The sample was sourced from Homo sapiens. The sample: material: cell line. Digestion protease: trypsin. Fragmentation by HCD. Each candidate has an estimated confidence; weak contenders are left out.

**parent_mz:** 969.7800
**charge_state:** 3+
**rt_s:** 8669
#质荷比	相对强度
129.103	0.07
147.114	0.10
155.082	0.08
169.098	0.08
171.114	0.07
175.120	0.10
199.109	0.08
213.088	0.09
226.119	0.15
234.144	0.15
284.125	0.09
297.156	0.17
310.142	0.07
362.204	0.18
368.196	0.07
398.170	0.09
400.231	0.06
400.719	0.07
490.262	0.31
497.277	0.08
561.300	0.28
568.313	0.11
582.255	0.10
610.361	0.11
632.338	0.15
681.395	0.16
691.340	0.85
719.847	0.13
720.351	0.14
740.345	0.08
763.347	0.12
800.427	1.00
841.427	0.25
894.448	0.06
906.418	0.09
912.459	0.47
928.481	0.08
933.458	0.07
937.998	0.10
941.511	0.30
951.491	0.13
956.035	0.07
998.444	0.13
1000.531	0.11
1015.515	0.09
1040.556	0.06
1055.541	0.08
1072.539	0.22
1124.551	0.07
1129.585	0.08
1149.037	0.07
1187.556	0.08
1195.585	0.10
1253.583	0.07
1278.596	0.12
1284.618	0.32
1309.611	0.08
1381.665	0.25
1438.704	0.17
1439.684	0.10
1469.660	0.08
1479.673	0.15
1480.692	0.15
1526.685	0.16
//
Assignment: APGAASLLC(cam)APDANC(cam)GPPDGSQPAAAGAGASK
How sure: 99%
Molecular formula: C119H191N37O44S2 | Mass error: -3.6 ppm | Share of listed intensity explained: 75% | From protein: Homeobox protein engrailed-1 (EN1, Q05925) | Taxon: Homo sapiens | Measured neutral mass: 2906.318 Da | Residues whose order the peaks leave open: A1-P2, S6-L7, P11-D12, P23-A24, G27-A28, G29-A30
Labelled peaks: 147.114 is y1; 234.144 is y2; 362.204 is y4; 490.262 is y6; 561.300 is y7; 632.338 is y8; 800.427 is y10; 400.719 is y10^2+; 928.481 is y11; 1015.515 is y12; 1072.539 is y13; 1187.556 is y14; 1284.618 is y15; 1381.665 is y16; 691.340 is y16^2+; 1438.704 is y17; 719.847 is y17^2+; 998.444 is y22^2+; 169.098 is b2; 226.119 is b3; 297.156 is b4; 368.196 is b5; 568.313 is b7; 681.395 is b8; 841.427 is b9; 912.459 is b10; 1124.551 is b12; 1195.585 is b13; 1309.611 is b14; 1469.660 is b15; 1526.685 is b16; 129.103 is y1-18; 894.448 is b10-18; 155.082 is internal PG; 213.088 is internal PD; 284.125 is internal APD; 310.142 is internal PPD; 398.170 is internal PDAN; 582.255 is internal PPDGSQ; 720.351 is y17^2+ isotope